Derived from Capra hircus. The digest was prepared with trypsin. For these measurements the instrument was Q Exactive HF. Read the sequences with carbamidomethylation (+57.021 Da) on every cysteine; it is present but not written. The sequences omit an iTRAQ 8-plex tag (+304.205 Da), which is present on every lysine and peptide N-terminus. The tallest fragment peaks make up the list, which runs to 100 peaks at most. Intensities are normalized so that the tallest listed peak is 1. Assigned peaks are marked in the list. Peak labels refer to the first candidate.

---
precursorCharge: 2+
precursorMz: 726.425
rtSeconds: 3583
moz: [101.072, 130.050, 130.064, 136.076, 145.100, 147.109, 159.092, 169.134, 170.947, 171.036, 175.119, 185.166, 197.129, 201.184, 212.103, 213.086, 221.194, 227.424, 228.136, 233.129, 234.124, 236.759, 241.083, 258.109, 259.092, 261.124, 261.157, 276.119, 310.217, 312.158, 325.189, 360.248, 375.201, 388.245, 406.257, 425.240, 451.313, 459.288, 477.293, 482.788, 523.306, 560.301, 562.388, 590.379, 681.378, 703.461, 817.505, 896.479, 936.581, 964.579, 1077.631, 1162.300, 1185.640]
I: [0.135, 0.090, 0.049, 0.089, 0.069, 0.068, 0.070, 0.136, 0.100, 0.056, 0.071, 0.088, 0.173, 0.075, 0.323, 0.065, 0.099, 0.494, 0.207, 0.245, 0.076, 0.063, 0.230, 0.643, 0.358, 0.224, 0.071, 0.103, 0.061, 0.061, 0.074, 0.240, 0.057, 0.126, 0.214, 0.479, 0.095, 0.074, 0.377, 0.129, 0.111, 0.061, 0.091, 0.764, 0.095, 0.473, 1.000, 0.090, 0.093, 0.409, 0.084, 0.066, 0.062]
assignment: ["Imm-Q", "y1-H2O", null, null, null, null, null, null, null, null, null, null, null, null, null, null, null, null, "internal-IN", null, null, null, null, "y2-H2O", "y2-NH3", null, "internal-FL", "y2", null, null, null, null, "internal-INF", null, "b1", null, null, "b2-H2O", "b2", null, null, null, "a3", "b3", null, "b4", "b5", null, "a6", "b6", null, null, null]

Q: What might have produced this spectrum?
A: TALINFLVQE
Estimated confidence: 99%
Close rivals: none

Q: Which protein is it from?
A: leucine--tRNA ligase (LARS2, A0A452DP98), residues 894 to 903; the same sequence is also encoded elsewhere (other genes: 5).

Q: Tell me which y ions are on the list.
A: y2.

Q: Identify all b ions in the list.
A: b1, b2, b3, b4, b5 and b6.

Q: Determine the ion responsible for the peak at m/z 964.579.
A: What appears at m/z 964.579 is b6, namely the first 6 residues (TALINF), charge 1+.